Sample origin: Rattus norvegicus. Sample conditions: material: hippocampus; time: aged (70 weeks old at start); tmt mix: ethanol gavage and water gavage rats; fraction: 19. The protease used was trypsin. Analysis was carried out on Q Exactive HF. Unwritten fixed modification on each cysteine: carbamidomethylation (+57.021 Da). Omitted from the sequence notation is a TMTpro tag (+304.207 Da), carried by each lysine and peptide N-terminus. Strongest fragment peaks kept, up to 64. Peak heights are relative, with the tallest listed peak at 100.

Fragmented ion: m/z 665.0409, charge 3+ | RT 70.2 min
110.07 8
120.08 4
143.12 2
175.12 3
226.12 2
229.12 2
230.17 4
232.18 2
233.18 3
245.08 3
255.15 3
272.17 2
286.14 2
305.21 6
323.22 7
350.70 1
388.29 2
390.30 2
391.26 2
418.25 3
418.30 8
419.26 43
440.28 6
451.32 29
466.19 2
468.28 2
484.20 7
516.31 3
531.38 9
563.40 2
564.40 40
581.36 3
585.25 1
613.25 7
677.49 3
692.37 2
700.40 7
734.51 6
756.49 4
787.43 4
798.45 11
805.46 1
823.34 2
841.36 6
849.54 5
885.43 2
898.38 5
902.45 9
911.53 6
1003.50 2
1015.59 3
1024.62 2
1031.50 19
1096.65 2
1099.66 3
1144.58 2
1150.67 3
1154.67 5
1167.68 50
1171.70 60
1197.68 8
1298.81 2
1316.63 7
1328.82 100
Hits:
  NPPSSDELDGIIK (firm, 99%)
Modifications: only the fixed ones | Elemental formula: C75[13C]14H147N17[15N]4O29 | Monoisotopic mass: 1992.1025 Da | Backbone bonds with an ion: 11 of 12 | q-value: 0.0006 | Protein match: Conserved oligomeric Golgi complex subunit 5 (Cog5, A0A8I6G993) | Protein positions: 476-488 | Observed mass: 1992.101 Da | Residues the ladder does not order: P3-S4
What each peak is: 286.14: LDG internal, 305.21: cleaved tag, 391.26: a_1, 419.26: b_1, 451.32: y_1, 484.20: PPSSD internal, 516.31: b_2, 564.40: y_2, 613.25: PPSSDE internal, 677.49: y_3, 700.40: b_4, 734.51: y_4, 787.43: b_5, 849.54: y_5, 885.43: b_6-NH3, 902.45: b_6, 1003.50: a_7, 1031.50: b_7, 1144.58: b_8, 1316.63: b_10